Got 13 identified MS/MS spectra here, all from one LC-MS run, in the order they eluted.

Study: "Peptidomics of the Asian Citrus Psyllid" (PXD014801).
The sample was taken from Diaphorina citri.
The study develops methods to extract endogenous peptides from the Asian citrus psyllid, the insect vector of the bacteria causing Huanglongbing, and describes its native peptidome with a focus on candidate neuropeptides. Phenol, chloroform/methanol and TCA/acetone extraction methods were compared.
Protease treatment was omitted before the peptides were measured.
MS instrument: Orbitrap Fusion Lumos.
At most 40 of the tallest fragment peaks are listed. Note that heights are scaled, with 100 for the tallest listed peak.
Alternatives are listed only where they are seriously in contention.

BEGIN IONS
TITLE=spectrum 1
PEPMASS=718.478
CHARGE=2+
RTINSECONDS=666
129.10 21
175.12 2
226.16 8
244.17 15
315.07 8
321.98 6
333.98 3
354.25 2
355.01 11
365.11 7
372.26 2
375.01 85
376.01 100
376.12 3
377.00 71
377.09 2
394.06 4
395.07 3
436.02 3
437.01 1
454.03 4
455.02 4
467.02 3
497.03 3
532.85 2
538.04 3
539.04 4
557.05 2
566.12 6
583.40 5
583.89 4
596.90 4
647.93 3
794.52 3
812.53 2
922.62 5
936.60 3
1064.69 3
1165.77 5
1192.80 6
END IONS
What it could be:
- AAKPKKAVAAKKPK - fairly confident, 90%
PTMs: none; Protein's organism: Diaphorina citri
Peak assignments: y_1-H2O+ (129.10); y_2-H2O+ (226.16); y_2+ (244.17); y_3-H2O+ (354.25); y_3+ (372.26); b_11++ (532.85); y_11++ (583.40); b_12++ (596.90); b_8+ (794.52); y_8+ (812.53); b_10+ (936.60); b_11+ (1064.69); y_11+ (1165.77); b_12+ (1192.80)

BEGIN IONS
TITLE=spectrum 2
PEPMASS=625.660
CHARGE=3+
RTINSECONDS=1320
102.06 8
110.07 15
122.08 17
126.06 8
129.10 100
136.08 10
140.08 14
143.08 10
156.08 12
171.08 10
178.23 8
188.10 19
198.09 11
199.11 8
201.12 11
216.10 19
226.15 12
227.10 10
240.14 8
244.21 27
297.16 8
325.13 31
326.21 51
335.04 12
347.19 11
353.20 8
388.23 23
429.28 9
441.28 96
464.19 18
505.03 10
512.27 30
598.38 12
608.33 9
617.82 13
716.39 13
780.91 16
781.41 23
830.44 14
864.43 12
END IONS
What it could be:
- NTVEAAVTEKKEEVKAE - fairly confident, 90%
PTMs: none
Peak assignments: E immonium (102.06); a_2+ (188.10); b_2-H2O+ (198.09); b_2+ (216.10); b_3-H2O+ (297.16); y_3+ (347.19); y_13++ (716.39); y_14++ (780.91); y_14++ 13C (781.41); y_15++ (830.44)

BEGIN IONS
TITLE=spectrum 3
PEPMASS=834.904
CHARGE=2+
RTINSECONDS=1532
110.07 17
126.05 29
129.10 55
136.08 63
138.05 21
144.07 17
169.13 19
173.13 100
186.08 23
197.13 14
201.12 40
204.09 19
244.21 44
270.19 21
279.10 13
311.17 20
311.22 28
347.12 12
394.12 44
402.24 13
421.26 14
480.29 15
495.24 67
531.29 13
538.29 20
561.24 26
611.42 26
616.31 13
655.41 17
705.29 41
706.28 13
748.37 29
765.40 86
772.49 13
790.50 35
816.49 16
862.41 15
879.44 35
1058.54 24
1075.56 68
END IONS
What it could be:
- SIYDDPVNPHERIN - fairly confident, 90%
PTMs: none; Protein's organism: Diaphorina citri
Peak assignments: H immonium (110.07); Y immonium (136.08); internal-PV-CO (169.13); a_2+ (173.13); internal-PV (197.13); b_2+ (201.12); internal-RI (270.19); internal-YD (279.10); internal-PVN (311.17); internal-YDD (394.12); y_3+ (402.24); y_4+ (531.29); y_9++ (538.29); y_6-NH3+ (748.37); y_6+ (765.40); y_7-NH3+ (862.41); y_7+ (879.44); y_9-NH3+ (1058.54); y_9+ (1075.56)

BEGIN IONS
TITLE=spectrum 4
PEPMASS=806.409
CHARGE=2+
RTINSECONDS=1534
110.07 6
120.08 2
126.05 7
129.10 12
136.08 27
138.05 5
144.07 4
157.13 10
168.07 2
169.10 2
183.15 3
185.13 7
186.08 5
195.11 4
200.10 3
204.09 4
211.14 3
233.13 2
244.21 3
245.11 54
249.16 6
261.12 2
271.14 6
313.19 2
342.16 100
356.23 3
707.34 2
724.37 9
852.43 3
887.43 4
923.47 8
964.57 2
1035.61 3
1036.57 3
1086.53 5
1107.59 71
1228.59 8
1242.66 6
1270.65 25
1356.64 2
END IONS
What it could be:
- AIAGAPIRGNADYPPE - fairly confident, 90%
PTMs: none; Protein's organism: Diaphorina citri
Peak assignments: Y immonium (136.08); a_2+ (157.13); internal-AP (169.10); internal-PI-CO (183.15); b_2+ (185.13); internal-PP (195.11); internal-AGA (200.10); internal-PI (211.14); internal-YP-CO (233.13); y_2+ (245.11); internal-YP (261.12); b_4+ (313.19); y_3+ (342.16); b_15-NH3++ (724.37); b_12+ (1107.59); y_11+ (1228.59); a_13+ (1242.66); b_13+ (1270.65); y_13+ (1356.64)

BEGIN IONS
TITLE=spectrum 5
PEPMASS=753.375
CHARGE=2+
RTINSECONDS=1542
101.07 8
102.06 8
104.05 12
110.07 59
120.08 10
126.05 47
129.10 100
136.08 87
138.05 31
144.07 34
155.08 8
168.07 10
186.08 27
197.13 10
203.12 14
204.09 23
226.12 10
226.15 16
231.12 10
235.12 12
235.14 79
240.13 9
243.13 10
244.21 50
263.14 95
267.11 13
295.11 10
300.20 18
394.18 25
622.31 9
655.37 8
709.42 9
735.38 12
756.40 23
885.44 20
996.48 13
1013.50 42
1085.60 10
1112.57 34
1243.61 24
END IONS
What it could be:
- VYMVQETRTHEI - fairly confident, 90%
PTMs: none; Protein's organism: Diaphorina citri
Peak assignments: Q immonium (101.07); E immonium (102.06); M immonium (104.05); H immonium (110.07); Y immonium (136.08); a_2+ (235.14); y_2-H2O+ (243.13); b_2+ (263.14); internal-YM-CO (267.11); internal-YM (295.11); b_3+ (394.18); y_10++ (622.31); y_6+ (756.40); y_7+ (885.44); y_8-NH3+ (996.48); y_8+ (1013.50); y_9+ (1112.57); y_10+ (1243.61)

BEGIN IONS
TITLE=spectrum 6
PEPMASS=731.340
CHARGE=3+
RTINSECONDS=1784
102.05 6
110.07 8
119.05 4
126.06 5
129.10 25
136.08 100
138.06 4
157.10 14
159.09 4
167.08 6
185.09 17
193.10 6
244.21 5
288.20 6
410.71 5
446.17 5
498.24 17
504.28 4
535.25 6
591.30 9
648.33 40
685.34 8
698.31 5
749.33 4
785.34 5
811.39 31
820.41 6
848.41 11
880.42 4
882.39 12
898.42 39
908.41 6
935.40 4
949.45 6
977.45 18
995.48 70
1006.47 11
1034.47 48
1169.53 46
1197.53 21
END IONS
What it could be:
- VWRDGAYEGYPSYGSSERL - confident, 99%
PTMs: none; Protein's organism: Diaphorina citri
Peak assignments: E immonium (102.05); Y immonium (136.08); internal-PS-CO (157.10); W immonium (159.09); internal-PS-H2O (167.08); internal-PS (185.09); y_2+ (288.20); y_9++ (498.24); y_4+ (504.28); y_5+ (591.30); y_6+ (648.33); b_6+ (685.34); y_18+++ (698.31); y_7+ (811.39); a_7+ (820.41); b_7+ (848.41); y_8-H2O+ (880.42); y_8+ (898.42); a_8+ (949.45); b_8+ (977.45); y_9+ (995.48); a_9+ (1006.47); b_9+ (1034.47); a_10+ (1169.53); b_10+ (1197.53)

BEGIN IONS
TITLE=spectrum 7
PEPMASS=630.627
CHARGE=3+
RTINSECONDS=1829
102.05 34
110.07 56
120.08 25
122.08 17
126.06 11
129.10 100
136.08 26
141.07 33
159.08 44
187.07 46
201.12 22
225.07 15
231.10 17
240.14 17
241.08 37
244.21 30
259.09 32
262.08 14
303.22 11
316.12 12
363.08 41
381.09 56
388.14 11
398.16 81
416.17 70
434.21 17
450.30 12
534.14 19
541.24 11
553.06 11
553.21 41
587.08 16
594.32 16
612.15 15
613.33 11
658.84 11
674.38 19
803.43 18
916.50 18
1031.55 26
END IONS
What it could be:
- GEEEEEGVDLEELERK - confident, 99%
PTMs: none
Peak assignments: E immonium (102.05); y_1-H2O+ (129.10); a_2+ (159.08); b_2+ (187.07); y_2+ (303.22); b_3+ (316.12); y_10++ (594.32); y_11++ (658.84); y_5+ (674.38); y_6+ (803.43); y_7+ (916.50); y_8+ (1031.55)

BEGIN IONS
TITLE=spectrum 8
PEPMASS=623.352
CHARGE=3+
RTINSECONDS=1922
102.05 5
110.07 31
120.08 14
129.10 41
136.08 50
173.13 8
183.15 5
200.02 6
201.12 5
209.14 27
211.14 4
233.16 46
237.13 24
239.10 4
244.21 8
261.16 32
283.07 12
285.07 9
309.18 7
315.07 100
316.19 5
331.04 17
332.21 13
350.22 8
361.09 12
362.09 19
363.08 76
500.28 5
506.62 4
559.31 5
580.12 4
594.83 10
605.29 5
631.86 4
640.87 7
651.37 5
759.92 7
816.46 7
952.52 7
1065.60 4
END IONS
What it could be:
- HVIPERSQGLALKSIGY - fairly confident, 90%
PTMs: none; Protein's organism: Diaphorina citri
Peak assignments: E immonium (102.05); H immonium (110.07); Y immonium (136.08); a_2+ (209.14); b_2+ (237.13); y_2+ (239.10); b_3-H2O+ (332.21); b_3+ (350.22); b_10++ (559.31); b_11++ (594.83); b_12++ (651.37); y_14++ (759.92); y_15++ (816.46)

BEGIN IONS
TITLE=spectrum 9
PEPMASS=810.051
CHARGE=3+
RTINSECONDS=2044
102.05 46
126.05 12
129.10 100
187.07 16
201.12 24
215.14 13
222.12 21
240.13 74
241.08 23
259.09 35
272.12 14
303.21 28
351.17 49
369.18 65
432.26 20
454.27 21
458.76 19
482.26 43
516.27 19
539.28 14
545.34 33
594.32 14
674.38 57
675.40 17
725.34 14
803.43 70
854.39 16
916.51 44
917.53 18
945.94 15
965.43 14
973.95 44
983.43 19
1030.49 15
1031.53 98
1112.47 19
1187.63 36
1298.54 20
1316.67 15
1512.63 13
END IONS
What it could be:
- [Gln->pyro-Glu]-QKELGGEEEEEGVDLEELERK - confident, 99%
PTMs: cyclisation to pyroglutamate on the N-terminus
Peak assignments: E immonium (102.05); y_1-H2O+ (129.10); internal-GE (187.07); b_2-H2O+ (222.12); b_2+ (240.13); internal-EE-H2O (241.08); internal-EE (259.09); internal-GVD (272.12); y_2+ (303.21); b_3-H2O+ (351.17); b_3+ (369.18); y_3+ (432.26); a_4+ (454.27); y_7++ (458.76); b_4+ (482.26); y_8++ (516.27); b_5+ (539.28); y_4+ (545.34); y_10++ (594.32); y_5+ (674.38); b_7+ (725.34); y_6+ (803.43); b_8+ (854.39); y_7+ (916.51); y_17++ (973.95); b_9+ (983.43); y_18++ (1030.49); y_8+ (1031.53); b_10+ (1112.47); y_10+ (1187.63); b_12+ (1298.54); y_11+ (1316.67); b_14+ (1512.63)

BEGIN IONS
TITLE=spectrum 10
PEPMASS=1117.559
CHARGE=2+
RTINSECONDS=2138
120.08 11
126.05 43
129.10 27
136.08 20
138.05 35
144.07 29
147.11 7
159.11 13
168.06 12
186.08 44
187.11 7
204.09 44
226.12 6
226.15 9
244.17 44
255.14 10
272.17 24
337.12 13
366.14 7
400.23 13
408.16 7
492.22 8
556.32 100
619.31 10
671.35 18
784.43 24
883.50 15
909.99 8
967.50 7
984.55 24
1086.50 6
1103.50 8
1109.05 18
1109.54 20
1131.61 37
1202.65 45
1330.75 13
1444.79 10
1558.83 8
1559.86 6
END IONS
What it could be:
- SVDDSATNNKAFTVLDGVQPR - confident, 99%
PTMs: none; Protein's organism: Diaphorina citri
Peak assignments: F immonium (120.08); a_2+ (159.11); b_2+ (187.11); internal-QP (226.12); y_2-NH3+ (255.14); y_2+ (272.17); y_3+ (400.23); y_5+ (556.32); y_6+ (671.35); y_7+ (784.43); y_8+ (883.50); y_9+ (984.55); b_11+ (1103.50); precursor-NH3++ (1109.05); y_10+ (1131.61); y_11+ (1202.65); y_12+ (1330.75); y_13+ (1444.79); y_14+ (1558.83)

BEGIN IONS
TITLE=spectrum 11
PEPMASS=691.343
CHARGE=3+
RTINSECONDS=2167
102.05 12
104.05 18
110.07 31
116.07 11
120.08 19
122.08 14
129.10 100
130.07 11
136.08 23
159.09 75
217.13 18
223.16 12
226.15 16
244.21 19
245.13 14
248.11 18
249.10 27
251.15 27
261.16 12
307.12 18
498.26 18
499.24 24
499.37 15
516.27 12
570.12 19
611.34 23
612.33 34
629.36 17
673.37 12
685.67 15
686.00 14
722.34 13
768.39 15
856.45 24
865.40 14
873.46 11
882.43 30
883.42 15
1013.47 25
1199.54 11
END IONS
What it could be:
- QHIHLPFWMNSEKYNK - fairly confident, 90%
PTMs: none; Protein's organism: Diaphorina citri
Peak assignments: E immonium (102.05); M immonium (104.05); H immonium (110.07); F immonium (120.08); y_1-H2O+ (129.10); Y immonium (136.08); W immonium (159.09); internal-PF-CO (217.13); internal-HI-CO (223.16); internal-PF (245.13); b_2-H2O+ (248.11); b_2-NH3+ (249.10); internal-HI (251.15); y_2+ (261.16); b_4-H2O+ (498.26); b_4-NH3+ (499.24); b_4+ (516.27); b_5-H2O+ (611.34); b_5-NH3+ (612.33); b_5+ (629.36); precursor-NH3+++ (685.67); y_11++ (722.34); y_6+ (768.39); b_7-NH3+ (856.45); y_7-NH3+ (865.40); b_7+ (873.46); y_7+ (882.43); y_8+ (1013.47); y_9+ (1199.54)

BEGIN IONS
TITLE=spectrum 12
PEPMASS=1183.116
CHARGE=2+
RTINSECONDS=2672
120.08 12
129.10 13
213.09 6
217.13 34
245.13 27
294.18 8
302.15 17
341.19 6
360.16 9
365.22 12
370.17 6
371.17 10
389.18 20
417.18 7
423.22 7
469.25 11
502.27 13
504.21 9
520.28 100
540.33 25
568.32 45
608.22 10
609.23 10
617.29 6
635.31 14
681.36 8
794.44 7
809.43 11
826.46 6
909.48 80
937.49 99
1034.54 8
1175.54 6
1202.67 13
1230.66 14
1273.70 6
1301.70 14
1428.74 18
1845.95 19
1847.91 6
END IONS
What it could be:
- SPRQVPSGQPPVASTQLDPFGSL - confident, 99%
PTMs: none; Protein's organism: Diaphorina citri
Peak assignments: F immonium (120.08); internal-DP (213.09); internal-PF-CO (217.13); internal-PF (245.13); internal-PPV (294.18); internal-PFG (302.15); b_3+ (341.19); internal-DPF (360.16); internal-PPVA (365.22); internal-PSGQ (370.17); internal-PFGS (389.18); internal-DPFG (417.18); y_4+ (423.22); b_4+ (469.25); y_5-H2O+ (502.27); y_5+ (520.28); a_5+ (540.33); b_5+ (568.32); y_6-H2O+ (617.29); y_6+ (635.31); b_8+ (809.43); b_9+ (937.49); b_10+ (1034.54); a_12+ (1202.67); b_12+ (1230.66); a_13+ (1273.70); b_13+ (1301.70); y_14+ (1428.74); b_18+ (1845.95)

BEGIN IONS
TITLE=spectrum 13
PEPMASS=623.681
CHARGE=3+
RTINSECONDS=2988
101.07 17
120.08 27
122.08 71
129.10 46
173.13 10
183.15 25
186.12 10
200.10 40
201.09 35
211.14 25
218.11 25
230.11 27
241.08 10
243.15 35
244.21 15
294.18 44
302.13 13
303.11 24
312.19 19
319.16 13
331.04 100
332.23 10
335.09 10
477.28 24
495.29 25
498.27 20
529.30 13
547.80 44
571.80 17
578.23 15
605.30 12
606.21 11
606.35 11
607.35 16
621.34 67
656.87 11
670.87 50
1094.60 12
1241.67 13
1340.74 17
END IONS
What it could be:
- SLHKLGMIDVFVPLTQA - fairly confident, 90%
PTMs: none; Protein's organism: Diaphorina citri
Peak assignments: Q immonium (101.07); F immonium (120.08); a_2+ (173.13); y_2-H2O+ (200.10); y_2-NH3+ (201.09); y_2+ (218.11); internal-PLT-H2O (294.18); y_3-NH3+ (302.13); internal-PLT (312.19); y_3+ (319.16); b_9++ (498.27); y_5+ (529.30); b_10++ (547.80); b_11++ (621.34); b_12++ (670.87); b_10+ (1094.60); b_11+ (1241.67); b_12+ (1340.74)